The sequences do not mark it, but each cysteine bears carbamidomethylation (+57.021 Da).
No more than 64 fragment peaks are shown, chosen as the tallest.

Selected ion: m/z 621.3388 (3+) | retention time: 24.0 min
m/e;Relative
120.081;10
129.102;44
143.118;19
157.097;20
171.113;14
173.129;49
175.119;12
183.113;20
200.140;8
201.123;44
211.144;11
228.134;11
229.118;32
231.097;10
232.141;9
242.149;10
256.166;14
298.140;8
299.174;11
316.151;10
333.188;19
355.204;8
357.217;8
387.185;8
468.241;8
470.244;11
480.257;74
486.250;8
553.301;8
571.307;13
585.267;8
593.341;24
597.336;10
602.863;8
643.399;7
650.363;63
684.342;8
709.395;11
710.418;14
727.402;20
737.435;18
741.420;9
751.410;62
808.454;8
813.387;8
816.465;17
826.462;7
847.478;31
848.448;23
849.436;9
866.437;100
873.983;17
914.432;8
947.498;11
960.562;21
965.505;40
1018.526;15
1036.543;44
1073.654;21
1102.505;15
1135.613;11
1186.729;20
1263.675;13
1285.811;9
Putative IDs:
#1 GVVTELGAVAVDTGIFTGR 99%
Molecular formula: C82H136N22O27 | Theoretical neutral mass: 1860.9945 Da | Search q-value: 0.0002 | Protein: Phosphoenolpyruvate carboxykinase (ATP) (pckA, Q9KNK0) | Protein positions: 49-67 | Neutral mass: 1860.995 Da
Peak labels: y8 at 866.437 | y4 at 480.257 | y6 at 650.363 | y7 at 751.410 | internal VT-CO at 173.129 | internal VT at 201.123 | y10 at 1036.543 | a2 at 129.102 | y9 at 965.505 | y5 at 593.341 | internal VT-H2O at 183.113 | b2 at 157.097 | b8 at 727.402 | internal LG-CO at 143.118 | y3 at 333.188 | y10-H2O at 1018.526 | internal LG at 171.113 | b3 at 256.166 | y13 at 1263.675 | y1 at 175.119 | b8-H2O at 709.395 | y9-H2O at 947.498 | y11 at 1135.613 | internal GAV at 228.134 | internal GAVA at 299.174 | internal LGA at 242.149 | Imm-F at 120.081 | internal TE at 231.097 | y2 at 232.141 | b9-H2O at 808.454 | b4 at 357.217 | b5-H2O at 468.241 | b9 at 826.462
Probable second peptide in the scan: IDSAGMVLLIHLIEHAK [z=3] - b2 at 229.118 | b3 at 316.151 | b4 at 387.185 | y5 at 597.336 | y6 at 710.418 | y7 at 847.478 | y8 at 960.562 | y9 at 1073.654 | y10 at 1186.729

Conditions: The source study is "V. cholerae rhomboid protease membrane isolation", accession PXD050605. organism=Vibrio cholerae O1 biovar El Tor str. N16961. Experimental condition: strain: N16961; material: membrane fraction; fraction: gel band 10. Digest: trypsin. Data acquired on Orbitrap Fusion Lumos.